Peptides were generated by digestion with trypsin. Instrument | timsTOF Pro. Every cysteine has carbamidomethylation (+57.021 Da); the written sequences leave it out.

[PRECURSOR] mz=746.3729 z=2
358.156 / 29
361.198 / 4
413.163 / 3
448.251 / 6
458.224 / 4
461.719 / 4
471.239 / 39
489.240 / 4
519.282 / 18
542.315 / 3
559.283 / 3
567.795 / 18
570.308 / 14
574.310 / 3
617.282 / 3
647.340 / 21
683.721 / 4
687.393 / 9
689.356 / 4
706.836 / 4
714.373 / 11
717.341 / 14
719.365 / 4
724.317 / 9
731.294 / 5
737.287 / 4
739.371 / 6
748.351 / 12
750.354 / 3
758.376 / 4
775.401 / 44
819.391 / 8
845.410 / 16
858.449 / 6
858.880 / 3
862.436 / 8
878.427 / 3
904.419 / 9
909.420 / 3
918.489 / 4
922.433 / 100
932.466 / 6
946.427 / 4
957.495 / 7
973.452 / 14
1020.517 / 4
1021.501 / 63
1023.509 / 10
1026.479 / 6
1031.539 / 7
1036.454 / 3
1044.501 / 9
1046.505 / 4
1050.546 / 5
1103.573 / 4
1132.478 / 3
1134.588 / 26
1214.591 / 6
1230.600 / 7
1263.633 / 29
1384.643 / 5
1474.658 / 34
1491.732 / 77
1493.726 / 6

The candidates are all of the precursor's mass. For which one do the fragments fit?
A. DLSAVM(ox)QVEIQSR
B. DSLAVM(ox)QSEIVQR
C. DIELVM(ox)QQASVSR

Option: C; peptide: DIELVM(ox)QQASVSR. Count of matched b and y ions: 2 for A, 0 for B and 18 for C.

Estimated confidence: almost certain, 99%
Interpreted peaks:
358.156: b3+
448.251: y4+
461.719: y8++
471.239: b4+
519.282: y5+
542.315: a5+
559.283: y10-NH3++
567.795: y10++
570.308: b5+
647.340: y6+
714.373: precursor-CH4SO++
717.341: b6+
758.376: y7-NH3+
775.401: y7+
845.410: b7+
904.419: y8-H2O+
922.433: y8+
973.452: b8+
1021.501: y9+
1026.479: b9-H2O+
1044.501: b9+
1134.588: y10+
1230.600: b11+
1263.633: y11+
1491.732: precursor+